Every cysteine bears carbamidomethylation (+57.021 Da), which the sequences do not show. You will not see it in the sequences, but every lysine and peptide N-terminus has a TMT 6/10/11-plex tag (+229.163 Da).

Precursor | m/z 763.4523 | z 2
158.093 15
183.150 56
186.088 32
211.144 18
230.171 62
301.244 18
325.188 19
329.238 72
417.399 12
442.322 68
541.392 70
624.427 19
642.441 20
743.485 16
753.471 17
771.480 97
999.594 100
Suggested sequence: VIVTEIDPINAL, probability 99%
Modifications: only the fixed ones
Elemental formula: C67[13C]4H121N14[15N]O21
Calculated monoisotopic mass: 1524.8966 Da
Share of listed intensity explained: 98%
Cleavages seen: 6 of 11
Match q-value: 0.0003
Protein: adenosylhomocysteinase (ahcy, Q803T5)
Residues: 240-251
Neutral mass: 1524.890 Da
Fragment annotation:
158.093 15 NA-CO internal
183.150 56 PI-CO internal
186.088 32 NA internal
211.144 18 PI internal
230.171 62 whole tag
301.244 18 a1
325.188 19 PIN internal
329.238 72 b1
417.399 12 ?
442.322 68 b2
541.392 70 b3
624.427 19 b4-H2O
642.441 20 b4
743.485 16 a5
753.471 17 b5-H2O
771.480 97 b5
999.594 100 b7

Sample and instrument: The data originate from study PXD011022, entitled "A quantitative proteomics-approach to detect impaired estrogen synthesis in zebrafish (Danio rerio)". The sample originates from Danio rerio. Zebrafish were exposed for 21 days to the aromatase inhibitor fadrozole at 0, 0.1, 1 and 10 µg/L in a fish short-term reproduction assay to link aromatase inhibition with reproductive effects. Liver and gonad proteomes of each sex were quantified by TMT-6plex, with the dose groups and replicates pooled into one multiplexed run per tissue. Conditions of this sample: material: liver; time: 21 days exposure. The enzyme used for digestion was trypsin. The spectra were recorded on Q Exactive.